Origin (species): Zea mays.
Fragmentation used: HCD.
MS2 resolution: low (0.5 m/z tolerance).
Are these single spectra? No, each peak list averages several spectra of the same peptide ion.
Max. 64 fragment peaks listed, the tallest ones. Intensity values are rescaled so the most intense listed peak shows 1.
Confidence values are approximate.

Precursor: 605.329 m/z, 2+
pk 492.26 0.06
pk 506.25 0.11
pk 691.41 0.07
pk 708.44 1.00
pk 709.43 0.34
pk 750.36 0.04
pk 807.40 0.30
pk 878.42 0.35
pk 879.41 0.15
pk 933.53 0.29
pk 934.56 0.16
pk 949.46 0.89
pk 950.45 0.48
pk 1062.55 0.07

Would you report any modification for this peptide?
No reportable modification.

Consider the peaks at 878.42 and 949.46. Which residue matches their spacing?
A gap of 71.04 fits alanine (A), residue mass 71.04.

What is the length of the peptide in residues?
11 amino acid residues.

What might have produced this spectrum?
FLAAGDEFLVK - 0.99

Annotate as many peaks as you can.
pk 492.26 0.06 ?
pk 506.25 0.11 y4+
pk 691.41 0.07 ?
pk 708.44 1.00 ?
pk 709.43 0.34 ?
pk 750.36 0.04 y6+
pk 807.40 0.30 y7+
pk 878.42 0.35 y8+
pk 879.41 0.15 y8+ isotope
pk 933.53 0.29 ?
pk 934.56 0.16 ?
pk 949.46 0.89 y9+
pk 950.45 0.48 y9+ isotope
pk 1062.55 0.07 y10+

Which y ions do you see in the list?
y4, y6, y7, y8, y9 and y10.